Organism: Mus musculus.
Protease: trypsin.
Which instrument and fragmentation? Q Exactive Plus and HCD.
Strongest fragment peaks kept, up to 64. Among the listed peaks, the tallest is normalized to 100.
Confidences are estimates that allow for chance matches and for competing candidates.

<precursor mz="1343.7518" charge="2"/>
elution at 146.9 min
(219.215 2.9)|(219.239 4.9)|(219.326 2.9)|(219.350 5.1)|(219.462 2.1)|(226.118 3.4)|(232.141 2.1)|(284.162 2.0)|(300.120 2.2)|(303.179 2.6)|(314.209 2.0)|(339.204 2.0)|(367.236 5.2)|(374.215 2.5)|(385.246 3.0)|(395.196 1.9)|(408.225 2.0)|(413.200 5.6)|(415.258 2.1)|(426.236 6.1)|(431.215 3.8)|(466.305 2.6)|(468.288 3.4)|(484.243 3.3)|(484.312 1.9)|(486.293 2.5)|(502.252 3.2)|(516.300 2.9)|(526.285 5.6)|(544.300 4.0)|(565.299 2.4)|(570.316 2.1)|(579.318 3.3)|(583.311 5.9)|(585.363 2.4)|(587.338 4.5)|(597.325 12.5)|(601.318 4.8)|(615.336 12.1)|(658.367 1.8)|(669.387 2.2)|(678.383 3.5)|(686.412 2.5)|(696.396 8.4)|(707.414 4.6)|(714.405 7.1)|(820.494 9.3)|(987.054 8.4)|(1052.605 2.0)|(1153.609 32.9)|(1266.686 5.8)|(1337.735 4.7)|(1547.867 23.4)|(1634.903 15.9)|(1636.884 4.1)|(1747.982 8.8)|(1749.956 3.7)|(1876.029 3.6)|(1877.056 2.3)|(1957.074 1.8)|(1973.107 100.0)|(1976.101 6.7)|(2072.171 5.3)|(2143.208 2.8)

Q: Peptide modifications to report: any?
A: No, none.

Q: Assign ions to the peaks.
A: {"1973.107": "y_23", "1153.609": "y_14", "1547.867": "y_18", "1634.903": "y_19", "597.325": "b_6-18", "615.336": "b_6", "1747.982": "y_20", "696.396": "b_7-18", "987.054": "y_23(2+)", "714.405": "b_7", "426.236": "internal PGALS", "1266.686": "y_15", "413.200": "b_4-18", "526.285": "b_5-18", "2072.171": "y_24", "1337.735": "y_16", "587.338": "a_6", "544.300": "b_5", "431.215": "b_4", "1876.029": "y_22", "226.118": "internal PGA", "385.246": "internal SLLA", "2143.208": "y_25", "303.179": "y_3", "374.215": "y_4", "686.412": "a_7", "300.120": "b_3-18", "232.141": "y_2", "415.258": "internal TSLL", "339.204": "internal PGAL", "1052.605": "b_11", "314.209": "internal SLL", "658.367": "y_8"}

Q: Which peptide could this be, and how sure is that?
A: ETSLLAVPGALSPLAIPNAAAAAAAAAAGR, probability 99%

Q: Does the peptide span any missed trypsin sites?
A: None present.

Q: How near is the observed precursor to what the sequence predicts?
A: Taking 1343.7480 as the calculated m/z, the error equals +2.9 ppm.